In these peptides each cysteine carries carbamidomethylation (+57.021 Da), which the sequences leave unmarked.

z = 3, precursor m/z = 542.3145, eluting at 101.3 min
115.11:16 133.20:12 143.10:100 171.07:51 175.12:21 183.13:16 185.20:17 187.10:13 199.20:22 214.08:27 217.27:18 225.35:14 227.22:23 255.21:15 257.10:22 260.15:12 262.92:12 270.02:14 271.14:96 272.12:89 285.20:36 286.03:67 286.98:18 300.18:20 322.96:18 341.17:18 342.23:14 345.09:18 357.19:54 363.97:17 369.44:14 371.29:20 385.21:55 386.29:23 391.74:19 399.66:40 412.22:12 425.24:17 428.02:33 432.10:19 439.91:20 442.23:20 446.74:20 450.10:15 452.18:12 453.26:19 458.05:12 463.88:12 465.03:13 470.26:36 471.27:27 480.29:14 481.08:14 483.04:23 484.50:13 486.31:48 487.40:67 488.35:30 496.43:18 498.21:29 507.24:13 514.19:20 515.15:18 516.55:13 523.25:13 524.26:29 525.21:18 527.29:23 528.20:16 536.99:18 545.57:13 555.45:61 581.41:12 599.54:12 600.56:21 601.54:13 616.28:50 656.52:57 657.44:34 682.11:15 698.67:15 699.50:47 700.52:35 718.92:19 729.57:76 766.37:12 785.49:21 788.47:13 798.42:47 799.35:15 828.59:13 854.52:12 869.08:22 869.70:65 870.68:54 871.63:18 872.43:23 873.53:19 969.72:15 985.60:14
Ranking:
* AVDAVAILSETGLLPR	0.99
Chemical formula: C72H125N19O23
Precursor mass error: +1.3 ppm
Intensity explained: 26%
Backbone bonds with an ion: 12 of 15
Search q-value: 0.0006
Interpreted peaks:
- y1 +R, 175.12
- y2 +P, 272.12
- y3 +L, 385.21
- y4 +L, 498.21
- y6 +TG, 656.52
- y7 +E, 785.49
- y8 +S, 872.43
- y9 +L, 985.60
- b2 +AV, 171.07
- b3 +D, 286.03
- b4 +A, 357.19
- b6 +VA, 527.29
- y4-H2O, 480.29
- a2, 143.10
- y5 or b12-H2O++, 555.45

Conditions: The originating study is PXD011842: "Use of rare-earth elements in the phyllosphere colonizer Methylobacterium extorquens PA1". Organism(s): Methylorubrum extorquens PA1. Recorded for this sample: strain: PA1; material: bacterial cells; setting: in planta (Arabidopsis thaliana phyllosphere). Proteins were cut into peptides with trypsin. Instrument used: Orbitrap Fusion. Fragmentation used: HCD. Fragment tolerance: 0.5 m/z.